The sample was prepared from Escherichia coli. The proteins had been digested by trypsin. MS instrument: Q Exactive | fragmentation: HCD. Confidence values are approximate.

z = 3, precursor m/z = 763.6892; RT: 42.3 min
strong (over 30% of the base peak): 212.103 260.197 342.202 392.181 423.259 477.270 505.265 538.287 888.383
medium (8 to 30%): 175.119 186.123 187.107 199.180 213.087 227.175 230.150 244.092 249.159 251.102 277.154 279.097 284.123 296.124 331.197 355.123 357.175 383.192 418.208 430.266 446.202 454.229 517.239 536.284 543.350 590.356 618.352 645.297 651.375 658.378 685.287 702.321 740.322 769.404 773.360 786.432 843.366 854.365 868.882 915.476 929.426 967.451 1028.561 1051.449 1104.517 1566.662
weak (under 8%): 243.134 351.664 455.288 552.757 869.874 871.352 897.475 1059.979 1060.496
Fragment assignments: y1 (175.12) | b3 (383.19) | b4 (454.23) | y9 2+ (552.76) | y6 (740.32) | y7 (854.37) | y15 2+ (868.88) | y8 (967.45) | y19-NH3 2+ (1051.45) | y19 2+ (1059.98) | y9 (1104.52) | y13 (1566.66)
Leading candidate: [Carbamidomethyl]-LPDAVAVSMEDHINPNC[Carbamidomethyl]HGR
Match probability: 35%